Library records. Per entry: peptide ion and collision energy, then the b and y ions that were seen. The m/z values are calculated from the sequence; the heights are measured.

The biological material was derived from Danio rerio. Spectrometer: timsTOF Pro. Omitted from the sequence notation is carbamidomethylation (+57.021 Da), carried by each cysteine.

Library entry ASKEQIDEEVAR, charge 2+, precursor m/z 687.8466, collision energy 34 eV
246.156	19	y2
287.171	36	b3
345.224	15	y3
416.214	71	b4
474.267	47	y4
544.273	47	b5
603.310	81	y5
657.357	34	b6
718.337	53	y6
772.384	13	b7
831.421	100	y7
901.426	15	b8
959.479	74	y8
1088.522	45	y9
1129.537	14	b10
1200.574	17	b11
1216.617	6	y10

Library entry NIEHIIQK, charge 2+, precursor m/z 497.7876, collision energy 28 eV
228.134	46	b2
275.171	44	y2
357.177	9	b3
388.255	63	y3
494.236	100	b4
501.340	32	y4
607.320	49	b5
638.398	38	y5
720.404	45	b6
767.441	66	y6

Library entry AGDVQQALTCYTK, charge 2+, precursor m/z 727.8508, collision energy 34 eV
244.093	40	b3
343.161	34	b4
411.224	75	y3
471.220	14	b5
571.254	46	y4
599.278	28	b6
670.315	54	b7
672.302	24	y5
785.386	39	y6
856.423	100	y7
984.482	36	y8